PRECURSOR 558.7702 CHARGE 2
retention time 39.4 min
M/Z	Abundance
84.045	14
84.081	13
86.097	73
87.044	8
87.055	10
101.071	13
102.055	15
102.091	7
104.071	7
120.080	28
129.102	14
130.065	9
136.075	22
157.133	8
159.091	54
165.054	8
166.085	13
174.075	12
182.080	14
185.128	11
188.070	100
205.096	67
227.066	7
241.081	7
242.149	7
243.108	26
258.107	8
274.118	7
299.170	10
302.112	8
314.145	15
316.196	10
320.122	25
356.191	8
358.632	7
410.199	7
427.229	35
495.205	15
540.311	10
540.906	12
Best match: IANQIQEDW (99%)
PTMs: none; Calculated mass: 1115.5247 Da; Share of listed intensity explained: 57%; Backbone bonds with an ion: 6 of 8; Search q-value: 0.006; Protein match: Serine-protein kinase ATM (ATM, Q13315); Organism: Homo sapiens; Order not shown by the fragments: I1-A2, Q6-E7
Peak assignments:
86.097  immonium L/I
205.096  y1
159.091  immonium W
427.229  b4
243.108  int NQ
320.122  y2
102.055  immonium E
314.145  int ANQ
84.045  immonium E-H2O
101.071  immonium Q
185.128  b2
540.311  b5
87.055  immonium N
299.170  b3
302.112  y2-H2O
356.191  int NQI
157.133  a2
258.107  int QE
410.199  b4-NH3
242.149  int QI

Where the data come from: Organism: Homo sapiens. The sample: material: kidney tumour tissue; clinical group: renal cell carcinoma; extract: HLA class I immunopeptides (W6/32 immunoprecipitation); fraction: 3. No protease step here; the peptides were measured undigested. The instrument used was Q Exactive HF.